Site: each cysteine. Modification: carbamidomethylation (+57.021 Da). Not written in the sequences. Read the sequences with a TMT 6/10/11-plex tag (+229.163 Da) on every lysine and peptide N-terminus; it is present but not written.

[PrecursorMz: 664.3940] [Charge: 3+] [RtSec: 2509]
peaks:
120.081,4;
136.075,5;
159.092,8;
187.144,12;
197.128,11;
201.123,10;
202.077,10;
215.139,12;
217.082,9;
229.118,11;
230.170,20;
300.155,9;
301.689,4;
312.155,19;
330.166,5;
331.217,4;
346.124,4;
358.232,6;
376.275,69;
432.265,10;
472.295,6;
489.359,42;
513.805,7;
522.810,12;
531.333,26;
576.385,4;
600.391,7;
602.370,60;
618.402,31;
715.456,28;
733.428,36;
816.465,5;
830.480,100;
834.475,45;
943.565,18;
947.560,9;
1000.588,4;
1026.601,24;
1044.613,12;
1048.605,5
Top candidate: TTVALDLTLTDELK [near certain]
Theoretical neutral mass: 1990.1604 Da
Precursor error: -0.1 ppm
Bonds covered: 13 of 13
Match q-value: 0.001
Residues the ladder does not order: none
Matched peaks:
mz,ion
187.144,internal LT-CO
197.128,internal LT-H2O
201.123,internal TV
215.139,internal LT
217.082,internal TD
229.118,internal LD
230.170,cleaved tag
300.155,internal ALD
312.155,internal DLT-H2O
330.166,internal DLT
331.217,b1
346.124,internal TDE
376.275,y1
432.265,b2
489.359,y2
531.333,b3
600.391,y3-H2O
602.370,b4
618.402,y3
715.456,b5
733.428,y4
816.465,y5-H2O
830.480,b6
834.475,y5
943.565,b7
947.560,y6
1026.601,b8-H2O
1044.613,b8
1048.605,y7

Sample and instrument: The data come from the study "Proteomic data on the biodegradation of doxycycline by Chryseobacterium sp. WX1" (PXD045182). In terms of species, the sample is from Chryseobacterium sp. P567. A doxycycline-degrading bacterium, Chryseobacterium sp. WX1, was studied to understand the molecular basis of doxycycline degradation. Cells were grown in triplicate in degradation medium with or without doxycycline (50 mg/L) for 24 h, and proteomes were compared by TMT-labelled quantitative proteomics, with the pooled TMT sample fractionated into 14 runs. The sample: strain: WX1; material: cells; time: 24 h; medium: doxycycline degradation medium. Protein digestion was performed with trypsin. Instrument: Orbitrap Exploris 480 (fragmentation by HCD).